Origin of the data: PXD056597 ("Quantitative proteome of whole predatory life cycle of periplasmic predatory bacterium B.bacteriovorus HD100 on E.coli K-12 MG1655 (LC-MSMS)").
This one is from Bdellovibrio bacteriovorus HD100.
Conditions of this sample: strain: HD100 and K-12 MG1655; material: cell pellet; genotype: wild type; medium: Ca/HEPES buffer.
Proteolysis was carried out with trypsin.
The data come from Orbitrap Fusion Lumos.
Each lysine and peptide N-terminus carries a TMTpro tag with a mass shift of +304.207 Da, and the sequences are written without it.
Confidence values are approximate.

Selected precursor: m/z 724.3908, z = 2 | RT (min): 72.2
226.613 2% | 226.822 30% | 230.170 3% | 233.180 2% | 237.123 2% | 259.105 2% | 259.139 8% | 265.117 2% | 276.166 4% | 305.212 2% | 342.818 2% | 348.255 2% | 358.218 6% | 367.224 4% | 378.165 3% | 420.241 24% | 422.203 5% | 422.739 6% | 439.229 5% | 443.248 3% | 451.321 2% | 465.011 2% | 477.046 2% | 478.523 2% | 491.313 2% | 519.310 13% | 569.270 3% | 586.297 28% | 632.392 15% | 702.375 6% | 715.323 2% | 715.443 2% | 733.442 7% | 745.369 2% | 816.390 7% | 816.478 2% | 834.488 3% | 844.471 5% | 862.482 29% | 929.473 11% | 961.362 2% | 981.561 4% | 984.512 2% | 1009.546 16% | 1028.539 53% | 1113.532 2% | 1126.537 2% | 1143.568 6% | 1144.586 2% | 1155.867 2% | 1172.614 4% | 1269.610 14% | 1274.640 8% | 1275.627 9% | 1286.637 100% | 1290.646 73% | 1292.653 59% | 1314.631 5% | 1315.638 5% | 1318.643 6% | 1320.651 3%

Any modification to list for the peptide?
No, none.

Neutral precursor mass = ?
1446.767 Da; that is (m/z − 1.00728) times 2.

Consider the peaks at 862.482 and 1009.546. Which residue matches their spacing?
A difference of 147.064 is observed; it matches phenylalanine (F), residue mass 147.068.

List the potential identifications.
DVITEFYTR, probability 0.99

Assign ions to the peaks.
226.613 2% none | 226.822 30% none | 230.170 3% none | 233.180 2% none | 237.123 2% none | 259.105 2% none | 259.139 8% y2-NH3 | 265.117 2% none | 276.166 4% y2 | 305.212 2% cleaved tag | 342.818 2% none | 348.255 2% none | 358.218 6% none | 367.224 4% none | 378.165 3% TEF internal | 420.241 24% b1 | 422.203 5% y3-NH3 | 422.739 6% none | 439.229 5% y3 | 443.248 3% VITE internal | 451.321 2% none | 465.011 2% none | 477.046 2% none | 478.523 2% none | 491.313 2% a2 | 519.310 13% b2 | 569.270 3% y4-NH3 | 586.297 28% y4 | 632.392 15% b3 | 702.375 6% none | 715.323 2% none | 715.443 2% none | 733.442 7% b4 | 745.369 2% none | 816.390 7% y6 | 816.478 2% none | 834.488 3% a5 | 844.471 5% b5-H2O | 862.482 29% b5 | 929.473 11% y7 | 961.362 2% none | 981.561 4% a6 | 984.512 2% none | 1009.546 16% b6 | 1028.539 53% y8 | 1113.532 2% none | 1126.537 2% none | 1143.568 6% none | 1144.586 2% none | 1155.867 2% none | 1172.614 4% b7 | 1269.610 14% none | 1274.640 8% none | 1275.627 9% none | 1286.637 100% none | 1290.646 73% none | 1292.653 59% none | 1314.631 5% none | 1315.638 5% none | 1318.643 6% none | 1320.651 3% none

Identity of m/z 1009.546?
The peak at m/z 1009.546 is assigned to b6, which represents the first 6 residues (DVITEF), charge 1+.

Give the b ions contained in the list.
b1, b2, b3, b4, b5, b6 and b7.

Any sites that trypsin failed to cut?
None were missed.